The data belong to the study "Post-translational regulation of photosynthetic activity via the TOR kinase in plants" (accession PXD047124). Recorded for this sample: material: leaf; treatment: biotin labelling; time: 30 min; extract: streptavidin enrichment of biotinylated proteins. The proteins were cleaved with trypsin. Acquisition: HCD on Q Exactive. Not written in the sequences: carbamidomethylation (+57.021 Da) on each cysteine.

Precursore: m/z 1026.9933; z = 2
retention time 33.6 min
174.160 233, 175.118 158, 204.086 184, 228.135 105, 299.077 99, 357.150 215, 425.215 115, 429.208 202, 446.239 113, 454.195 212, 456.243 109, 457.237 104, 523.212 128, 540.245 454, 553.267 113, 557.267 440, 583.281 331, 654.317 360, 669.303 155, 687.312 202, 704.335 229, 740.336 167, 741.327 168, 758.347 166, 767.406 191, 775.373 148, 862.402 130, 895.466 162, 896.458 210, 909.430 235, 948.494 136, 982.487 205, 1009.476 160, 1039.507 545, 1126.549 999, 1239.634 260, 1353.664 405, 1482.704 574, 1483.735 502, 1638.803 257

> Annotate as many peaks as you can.
y12 = 1126.549, y15 = 1482.704, y11 = 1039.507, y14 = 1353.664, y6 = 654.317, y5 = 583.281, y13 = 1239.634, y17 = 1638.803, b9-H2O = 909.430, b5-H2O = 454.195, y19-NH3^2 = 896.458, y10 = 982.487, y7 = 767.406, y9 = 895.466, y1 = 175.118, y3 = 425.215, b6-H2O = 553.267, VENL internal = 456.243, NL internal = 228.135

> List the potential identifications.
EDGLGVENLSGSGAIASAYSR (99%)

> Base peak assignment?
The m/z 1126.549 peak is y12, meaning the last 12 residues (SGSGAIASAYSR), charge 1+.

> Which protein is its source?
Acetyl-CoA carboxylase 1-like isoform X1 (LOC104245666, A0A1U7Y923, Nicotiana sylvestris), residues 1764 to 1784; it is shared, with other genes numbering 6.